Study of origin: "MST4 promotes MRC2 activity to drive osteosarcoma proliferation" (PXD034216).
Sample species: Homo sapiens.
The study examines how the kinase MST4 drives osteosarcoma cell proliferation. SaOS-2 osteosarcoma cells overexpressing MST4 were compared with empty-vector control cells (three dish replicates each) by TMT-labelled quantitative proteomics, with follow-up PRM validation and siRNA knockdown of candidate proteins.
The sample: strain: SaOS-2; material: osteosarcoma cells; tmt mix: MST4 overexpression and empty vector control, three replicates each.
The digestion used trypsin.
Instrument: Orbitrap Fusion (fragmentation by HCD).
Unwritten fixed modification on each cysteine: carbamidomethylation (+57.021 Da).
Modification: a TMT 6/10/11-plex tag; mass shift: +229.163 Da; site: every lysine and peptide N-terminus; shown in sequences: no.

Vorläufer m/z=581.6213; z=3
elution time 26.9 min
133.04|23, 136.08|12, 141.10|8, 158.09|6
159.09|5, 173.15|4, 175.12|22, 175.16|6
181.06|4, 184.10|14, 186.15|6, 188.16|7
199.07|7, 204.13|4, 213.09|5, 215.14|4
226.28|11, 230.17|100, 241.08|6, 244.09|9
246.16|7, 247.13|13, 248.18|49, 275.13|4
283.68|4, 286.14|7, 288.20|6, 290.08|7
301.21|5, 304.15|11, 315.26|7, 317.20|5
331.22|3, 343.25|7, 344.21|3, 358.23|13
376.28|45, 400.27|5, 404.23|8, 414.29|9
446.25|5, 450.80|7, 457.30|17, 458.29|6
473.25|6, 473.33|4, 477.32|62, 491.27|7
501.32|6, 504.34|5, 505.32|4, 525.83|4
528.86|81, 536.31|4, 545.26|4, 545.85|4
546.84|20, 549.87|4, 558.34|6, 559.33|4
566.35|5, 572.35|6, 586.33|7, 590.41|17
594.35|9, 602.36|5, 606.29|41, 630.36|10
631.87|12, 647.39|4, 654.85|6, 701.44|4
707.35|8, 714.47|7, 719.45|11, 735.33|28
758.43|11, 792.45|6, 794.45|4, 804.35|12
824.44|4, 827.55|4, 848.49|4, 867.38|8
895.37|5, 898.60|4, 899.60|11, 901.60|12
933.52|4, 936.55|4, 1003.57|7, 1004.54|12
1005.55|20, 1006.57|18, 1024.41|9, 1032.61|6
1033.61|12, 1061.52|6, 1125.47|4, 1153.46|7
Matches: {"SSSDECEEITK": "99%"}
Mods: only the fixed ones
Calculated mass: 1741.8446 Da
Precursor error: -1.4 ppm
Explained intensity: 34%
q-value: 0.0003
Source protein: Outer kinetochore KNL1 complex subunit KNL1 (KNL1, Q8NG31)
Location: 633-643
Taxon: Homo sapiens
Peak labels:
immonium C(cam): 133.04
cleaved tag: 230.17
b1: 317.20
y1: 376.28
b2: 404.23
b3-H2O: 473.25
y2: 477.32
b3: 491.27
y3: 590.41
b4: 606.29
y4-H2O: 701.44
y4: 719.45
b5: 735.33
y5: 848.49
b6: 895.37
b7: 1024.41
b8: 1153.46